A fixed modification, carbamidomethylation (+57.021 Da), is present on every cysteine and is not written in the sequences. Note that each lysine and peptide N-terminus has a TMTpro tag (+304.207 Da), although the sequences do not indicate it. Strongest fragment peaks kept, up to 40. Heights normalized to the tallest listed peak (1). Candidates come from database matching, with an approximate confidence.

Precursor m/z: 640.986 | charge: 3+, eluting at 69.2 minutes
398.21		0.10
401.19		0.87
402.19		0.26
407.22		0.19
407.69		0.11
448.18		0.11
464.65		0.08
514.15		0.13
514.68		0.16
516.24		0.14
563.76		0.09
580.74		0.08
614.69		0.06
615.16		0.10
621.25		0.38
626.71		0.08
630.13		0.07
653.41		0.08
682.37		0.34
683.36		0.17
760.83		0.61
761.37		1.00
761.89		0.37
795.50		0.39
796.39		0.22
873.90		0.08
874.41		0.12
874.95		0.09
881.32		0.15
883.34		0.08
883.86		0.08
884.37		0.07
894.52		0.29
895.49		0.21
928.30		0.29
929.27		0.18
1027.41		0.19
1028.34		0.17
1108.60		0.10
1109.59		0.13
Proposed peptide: FTELVVDCHDPER (confidence 0.99)
Mods: only the fixed ones
Molecular formula: C77[13C]7H130N20[15N]2O27S
Theoretical neutral mass: 1919.9372 Da
Taxon: Streptomyces formicae
Order not shown by the fragments: F1-E3, P11-E12
Annotated peaks: 401.19 -> y3 | 516.24 -> y4 | 653.41 -> y5 | 407.22 -> y6++ | 928.30 -> y7 | 464.65 -> y7++ | 1027.41 -> y8 | 514.68 -> y8++ | 563.76 -> y9++ | 682.37 -> b3 | 795.50 -> b4 | 894.52 -> b5 | 1108.60 -> b7 | 761.37 -> b10++ | 874.41 -> b12++ | 398.21 -> y6-H2O++ or b4++ | 402.19 -> y3 iso1 | 683.36 -> b3 iso1 | 796.39 -> b4 iso1 | 895.49 -> b5 iso1 | 929.27 -> y7 iso1

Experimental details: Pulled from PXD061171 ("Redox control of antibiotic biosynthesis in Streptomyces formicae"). The sample under study is from Streptomyces formicae. Experimental condition: material: whole-cell biomass; medium: SFM agar; time: 5 days growth. Digestion was done with trypsin. Instrument used: Orbitrap Eclipse. Fragmentation used: CID. Fragment m/z values are accurate only to about 0.5.